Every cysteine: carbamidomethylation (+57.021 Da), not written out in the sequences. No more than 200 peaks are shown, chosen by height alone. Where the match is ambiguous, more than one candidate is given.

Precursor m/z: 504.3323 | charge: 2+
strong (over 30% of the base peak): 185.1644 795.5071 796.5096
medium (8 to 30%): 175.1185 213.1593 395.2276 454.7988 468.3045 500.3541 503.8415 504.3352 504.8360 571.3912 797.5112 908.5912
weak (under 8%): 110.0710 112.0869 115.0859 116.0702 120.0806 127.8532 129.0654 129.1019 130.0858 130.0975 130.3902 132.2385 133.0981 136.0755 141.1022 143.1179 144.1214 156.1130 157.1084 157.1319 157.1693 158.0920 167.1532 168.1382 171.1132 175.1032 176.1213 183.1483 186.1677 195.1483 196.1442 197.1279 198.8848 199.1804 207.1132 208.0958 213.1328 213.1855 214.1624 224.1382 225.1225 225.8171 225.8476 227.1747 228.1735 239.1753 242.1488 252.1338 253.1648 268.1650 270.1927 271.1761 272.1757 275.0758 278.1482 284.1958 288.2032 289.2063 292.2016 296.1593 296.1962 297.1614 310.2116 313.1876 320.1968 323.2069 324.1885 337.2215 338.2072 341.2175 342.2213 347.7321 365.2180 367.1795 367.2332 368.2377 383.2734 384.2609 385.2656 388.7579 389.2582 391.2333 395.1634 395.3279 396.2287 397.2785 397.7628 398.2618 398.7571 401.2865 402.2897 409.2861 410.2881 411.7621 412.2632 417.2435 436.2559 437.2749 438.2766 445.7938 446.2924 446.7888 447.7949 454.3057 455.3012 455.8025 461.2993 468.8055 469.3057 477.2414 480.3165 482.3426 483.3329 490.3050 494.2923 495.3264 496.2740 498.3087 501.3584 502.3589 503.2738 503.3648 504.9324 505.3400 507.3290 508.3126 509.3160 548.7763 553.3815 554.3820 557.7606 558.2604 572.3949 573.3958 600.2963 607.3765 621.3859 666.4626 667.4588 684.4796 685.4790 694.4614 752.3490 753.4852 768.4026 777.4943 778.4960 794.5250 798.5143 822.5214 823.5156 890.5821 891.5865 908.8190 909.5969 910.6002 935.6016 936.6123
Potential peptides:
#1 VLQ[Ammonia-loss]IAVILR - 75%
#2 anything else - 25%
Neutral mass: 1006.650 Da
Explained peaks: y7 at 795.5071 | a2 at 185.1644 | y7 iso1 at 796.5096 | b2 at 213.1593 | precursor^2+ at 504.3352 | y1 at 175.1185 | precursor^2+ iso1 at 504.8360 | y5 at 571.3912 | y8 at 908.5912 | int(Q[Ammonia-loss]IAV) at 395.2276 | y8^2+ at 454.7988 | y7 iso2 at 797.5112 | y4 at 500.3541 | y3 at 401.2865 | a2 iso1 at 186.1677 | y2-NH3 at 271.1761 | y8^2+ iso1 at 455.3012 | y8 iso1 at 909.5969 | int(Q[Ammonia-loss]IA) at 296.1593 | y5 iso1 at 572.3949 | b2 iso1 at 214.1624 | precursor^2+ iso2 at 505.3400 | y1-NH3 at 158.0920 | b5 at 508.3126 | y2 at 288.2032 | int(LQ[Ammonia-loss]-CO) at 197.1279 | int(AV-CO) at 143.1179 | y3-NH3 at 384.2609 | immonium R-NH3 at 112.0869 | y4 iso1 at 501.3584 | int(IL-CO) at 199.1804 | int(IAV) at 284.1958 | int(IL) at 227.1747 | int(Q[Ammonia-loss]IAV) iso1 at 396.2287 | y3 iso1 at 402.2897 | y6 at 684.4796 | int(AV) at 171.1132 | y8^2+ iso2 at 455.8025 | b4 at 437.2749 | y3-H2O at 383.2734 | int(LQ[Ammonia-loss]) at 225.1225 | y8 iso2 at 910.6002 | y7^2+ at 398.2618 | a5 at 480.3165 | int(LQ[Ammonia-loss]I) at 338.2072 | y1-H2O at 157.1084 | y7 iso3 at 798.5143 | y1 iso1 at 176.1213 | b3 at 324.1885 | b2-H2O at 195.1483 | precursor-H2O^2+ at 495.3264 | b6 at 607.3765 | y6 iso1 at 685.4790 | y5 iso2 at 573.3958 | b5 iso1 at 509.3160 | y4-H2O at 482.3426 | int(Q[Ammonia-loss]IA) iso1 at 297.1614 | y2-H2O at 270.1927 | y2 iso1 at 289.2063 | a3 at 296.1962 | int(IAVI) at 397.2785 | y4-NH3 at 483.3329 | y3-NH3 iso1 at 385.2656 | b4 iso1 at 438.2766 | y4 iso2 at 502.3589 | int(AV-CO) iso1 at 144.1214 | b5-H2O at 490.3050

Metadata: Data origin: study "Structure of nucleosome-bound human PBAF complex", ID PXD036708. The sample under study is from Homo sapiens. Conditions of this sample: strain: Expi293F; material: purified recombinant PBAF complex bound to acetylated nucleosome; treatment: DSS cross-linking with ADP-BeF3. The enzyme used for digestion was trypsin. These are HCD spectra acquired on Q Exactive.